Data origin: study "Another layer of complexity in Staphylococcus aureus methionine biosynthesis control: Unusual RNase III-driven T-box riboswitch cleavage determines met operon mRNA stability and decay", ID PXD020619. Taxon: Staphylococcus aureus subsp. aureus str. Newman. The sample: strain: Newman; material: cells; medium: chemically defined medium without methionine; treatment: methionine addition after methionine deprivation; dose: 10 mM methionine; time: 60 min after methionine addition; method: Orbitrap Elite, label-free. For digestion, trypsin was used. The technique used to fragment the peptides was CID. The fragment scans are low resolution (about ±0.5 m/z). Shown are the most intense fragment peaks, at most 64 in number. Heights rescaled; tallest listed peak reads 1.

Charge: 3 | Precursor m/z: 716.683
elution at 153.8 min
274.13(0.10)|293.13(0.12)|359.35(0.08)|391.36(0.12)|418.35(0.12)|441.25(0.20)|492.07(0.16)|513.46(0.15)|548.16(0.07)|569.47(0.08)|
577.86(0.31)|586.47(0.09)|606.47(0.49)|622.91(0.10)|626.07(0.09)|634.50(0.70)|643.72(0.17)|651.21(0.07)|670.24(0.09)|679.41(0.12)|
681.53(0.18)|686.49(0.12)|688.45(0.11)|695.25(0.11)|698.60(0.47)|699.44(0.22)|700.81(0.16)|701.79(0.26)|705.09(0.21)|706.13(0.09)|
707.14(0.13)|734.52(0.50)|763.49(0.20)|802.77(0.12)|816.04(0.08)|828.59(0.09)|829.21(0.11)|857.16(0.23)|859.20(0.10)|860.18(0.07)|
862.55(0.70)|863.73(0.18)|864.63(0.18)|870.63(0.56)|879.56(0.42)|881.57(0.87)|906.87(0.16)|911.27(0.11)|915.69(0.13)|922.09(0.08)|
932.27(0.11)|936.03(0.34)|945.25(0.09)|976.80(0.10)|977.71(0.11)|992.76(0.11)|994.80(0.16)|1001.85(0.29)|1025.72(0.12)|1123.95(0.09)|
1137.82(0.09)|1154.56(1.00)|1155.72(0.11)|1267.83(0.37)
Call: (cam)-FNVSEEVYEIFQNTMLK, probability 0.70
Labelled peaks: y3 +MLK (391.36), y5 +NT (606.47), y6 +Q (734.52), y7 +F (881.57), y8 +I (994.80), y15++ (915.69), b3 +(cam)-FNV (418.35), b6 +SEE (763.49), b7 +V (862.55), b8 +Y (1025.72), b8++ (513.46), b9 +E (1154.56), b9++ (577.86), b10 +I (1267.83), b13++ +FQN (829.21), b14++ +T (879.56), b15++ +M (945.25), b16++ +L (1001.85), y14-H2O++ (857.16), b14-H2O++ (870.63), b15-H2O++ (936.03), b16-H2O++ (992.76), b10++ or b5 (634.50), b7 isotope (863.73), b9 isotope (1155.72)